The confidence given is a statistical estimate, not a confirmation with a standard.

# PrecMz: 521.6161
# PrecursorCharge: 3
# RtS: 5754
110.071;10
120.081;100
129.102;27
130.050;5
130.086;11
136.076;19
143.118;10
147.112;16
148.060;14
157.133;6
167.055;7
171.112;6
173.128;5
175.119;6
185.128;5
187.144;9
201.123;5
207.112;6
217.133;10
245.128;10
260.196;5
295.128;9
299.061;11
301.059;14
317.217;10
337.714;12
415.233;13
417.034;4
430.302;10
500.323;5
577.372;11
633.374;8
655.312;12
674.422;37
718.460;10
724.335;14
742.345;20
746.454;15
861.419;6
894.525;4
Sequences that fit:
1. TQRGPDSFPFLGIK	99%
Chemical formula: C72H111N19O20
Bonds covered: 8 of 13
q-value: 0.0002
Residues the ladder does not order: T1-D6
Peak assignments:
120.08,Imm-F
129.10,y1-H2O
130.09,y1-NH3
143.12,int(LG-CO)
147.11,y1
171.11,int(LG)
217.13,int(FP-CO)
245.13,int(FP)
260.20,y2
317.22,y3
337.71,y6^2+
415.23,int(PFLG)
430.30,y4
577.37,y5
655.31,b6
674.42,y6
724.34,b7-H2O
742.35,b7

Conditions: Digestion was done with trypsin. The measurements used Q Exactive Plus as the mass spectrometer and HCD for fragmentation.